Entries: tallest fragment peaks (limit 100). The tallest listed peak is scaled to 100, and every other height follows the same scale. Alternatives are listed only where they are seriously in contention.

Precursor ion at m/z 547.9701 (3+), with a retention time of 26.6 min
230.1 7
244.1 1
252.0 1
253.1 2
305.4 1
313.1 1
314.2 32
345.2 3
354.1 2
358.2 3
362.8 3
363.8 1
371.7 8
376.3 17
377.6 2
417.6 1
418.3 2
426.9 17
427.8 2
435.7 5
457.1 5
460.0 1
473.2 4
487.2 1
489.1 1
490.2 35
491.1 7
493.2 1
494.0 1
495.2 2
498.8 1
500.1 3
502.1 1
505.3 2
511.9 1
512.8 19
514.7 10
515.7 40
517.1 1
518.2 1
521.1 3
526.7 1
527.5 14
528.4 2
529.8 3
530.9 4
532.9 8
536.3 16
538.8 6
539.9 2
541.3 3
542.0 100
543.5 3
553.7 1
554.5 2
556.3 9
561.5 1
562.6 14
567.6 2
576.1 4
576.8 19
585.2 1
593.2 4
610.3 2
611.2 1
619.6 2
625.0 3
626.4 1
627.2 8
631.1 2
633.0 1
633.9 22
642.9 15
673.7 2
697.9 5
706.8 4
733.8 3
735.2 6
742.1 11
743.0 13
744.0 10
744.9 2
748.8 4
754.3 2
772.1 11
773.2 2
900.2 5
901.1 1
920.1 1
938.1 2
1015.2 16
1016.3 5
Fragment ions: y3^2 at 314.2, y4^2 at 371.7, y1 at 376.3, y5^2 at 435.7, b2 at 457.1, y2 at 490.2, y2 13C at 491.1, y6^2 at 500.1, precursor-18^3 at 542.0, b3 at 556.3, b8^2 at 576.8, y8^2 at 593.2, y3 at 627.2, b9^2 or y9-18^2 at 633.9, y9^2 at 642.9, y4 at 742.1, b5 at 772.1, b5 13C at 773.2, b6 at 900.2, b6 13C at 901.1, b7 at 1015.2, b7 13C at 1016.3
Likeliest peptide: [TMT6plex]-QVVSEQDHNK[TMT6plex] (confident, 99%)
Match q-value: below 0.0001 | Order not fixed by the main ion series: none

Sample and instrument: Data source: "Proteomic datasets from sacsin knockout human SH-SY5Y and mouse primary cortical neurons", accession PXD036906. The origin of the sample is Mus musculus. Protein cleavage by trypsin. Note that fragmentation was by CID. Fragments were measured at unit resolution, so match them within 0.5 m/z.